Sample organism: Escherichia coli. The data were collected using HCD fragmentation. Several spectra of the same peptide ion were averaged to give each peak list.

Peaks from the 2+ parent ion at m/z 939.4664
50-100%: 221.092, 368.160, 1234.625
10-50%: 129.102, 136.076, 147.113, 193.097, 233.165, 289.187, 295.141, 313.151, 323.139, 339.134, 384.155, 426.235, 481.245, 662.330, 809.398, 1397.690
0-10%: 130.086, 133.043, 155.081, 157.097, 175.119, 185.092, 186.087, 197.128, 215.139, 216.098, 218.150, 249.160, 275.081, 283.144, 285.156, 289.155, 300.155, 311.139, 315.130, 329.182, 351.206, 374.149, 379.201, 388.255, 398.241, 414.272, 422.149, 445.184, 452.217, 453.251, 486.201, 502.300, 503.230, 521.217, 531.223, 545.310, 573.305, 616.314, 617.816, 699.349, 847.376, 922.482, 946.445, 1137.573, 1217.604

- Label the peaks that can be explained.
  129.102 y1-H2O; 130.086 y1-NH3; 133.043 immonium C(cam); 136.076 immonium Y; 147.113 y1; 157.097 PS-CO internal; 185.092 PS internal; 193.097 a2; 216.098 SQ internal; 218.150 y2; 221.092 b2; 275.081 C(cam)N internal; 283.144 YF-CO internal; 285.156 NVA internal; 289.187 y3; 295.141 PSQ-H2O internal; 311.139 YF internal; 313.151 PSQ internal; 329.182 SQL internal; 368.160 b3; 374.149 C(cam)NV internal; 388.255 y4; 422.149 FC(cam)N internal; 426.235 PSQL internal; 445.184 C(cam)NVA internal; 453.251 a4; 481.245 b4; 502.300 y5; 521.217 FC(cam)NV internal; 573.305 PSQLF internal; 617.816 y11^2+; 662.330 y6; 699.349 y12^2+; 809.398 y7; 922.482 y8; 1137.573 y10; 1217.604 y11-NH3; 1234.625 y11; 1397.690 y12

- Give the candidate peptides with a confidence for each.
  * GYFIYPSQLFC(cam)NVAAK: 99%

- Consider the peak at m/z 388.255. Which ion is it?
  m/z 388.255, ion y4, the last 4 residues (VAAK), charge 1+.

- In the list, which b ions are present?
  b2, b3 and b4.

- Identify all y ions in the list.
  y1, y2, y3, y4, y5, y6, y7, y8, y10, y11 and y12.